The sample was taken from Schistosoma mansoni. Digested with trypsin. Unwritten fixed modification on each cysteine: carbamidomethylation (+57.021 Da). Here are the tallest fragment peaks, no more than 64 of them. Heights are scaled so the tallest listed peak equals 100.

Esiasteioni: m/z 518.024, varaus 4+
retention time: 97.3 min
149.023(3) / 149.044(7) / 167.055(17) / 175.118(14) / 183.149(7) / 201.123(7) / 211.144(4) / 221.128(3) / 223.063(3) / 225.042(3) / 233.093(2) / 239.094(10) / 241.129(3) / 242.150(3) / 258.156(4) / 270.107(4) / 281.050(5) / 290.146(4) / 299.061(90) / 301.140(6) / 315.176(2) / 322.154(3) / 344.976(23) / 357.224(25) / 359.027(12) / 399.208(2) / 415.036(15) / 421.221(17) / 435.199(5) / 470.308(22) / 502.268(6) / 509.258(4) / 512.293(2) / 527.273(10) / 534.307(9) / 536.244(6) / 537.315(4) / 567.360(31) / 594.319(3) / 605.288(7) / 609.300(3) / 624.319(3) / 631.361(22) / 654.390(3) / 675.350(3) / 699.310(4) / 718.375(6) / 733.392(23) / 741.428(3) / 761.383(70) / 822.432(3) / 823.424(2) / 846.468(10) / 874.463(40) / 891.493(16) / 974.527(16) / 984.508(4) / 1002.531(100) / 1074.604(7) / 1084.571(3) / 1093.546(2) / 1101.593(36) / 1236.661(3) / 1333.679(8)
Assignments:
m/z 175.118: y1 +R
m/z 322.154: y2 +M[Oxidation]
m/z 421.221: y3 +V
m/z 534.307: y4 +L
m/z 631.361: y5 +P
m/z 527.273: b4
m/z 624.319: b5 +P
m/z 761.383: b6 +H
m/z 874.463: b7 +L
m/z 1002.531: b8 +Q
m/z 1101.593: b9 +V
m/z 258.156: y2-CH4SO
m/z 357.224: y3-CH4SO
m/z 470.308: y4-CH4SO
m/z 567.360: y5-CH4SO
m/z 654.390: y6-CH4SO
m/z 741.428: y7-CH4SO
m/z 509.258: b4-H2O
m/z 984.508: b8-H2O
m/z 1084.571: b9-NH3
m/z 1333.679: b11-H2O
m/z 733.392: a6
m/z 846.468: a7
m/z 974.527: a8
m/z 183.149: int PL-CO
m/z 211.144: int PL
m/z 242.150: int LQ
Best hit: RPWSPHLQVYSSPLVM[Oxidation]R (secure, 99%)
Mods: oxidation on M16 | Monoisotopic mass: 2068.0677 Da | Share of listed intensity explained: 62% | Bond coverage: 11 of 16 | Observed mass: 2068.067 Da | Order not shown by the fragments: R1-S4, Y10-S12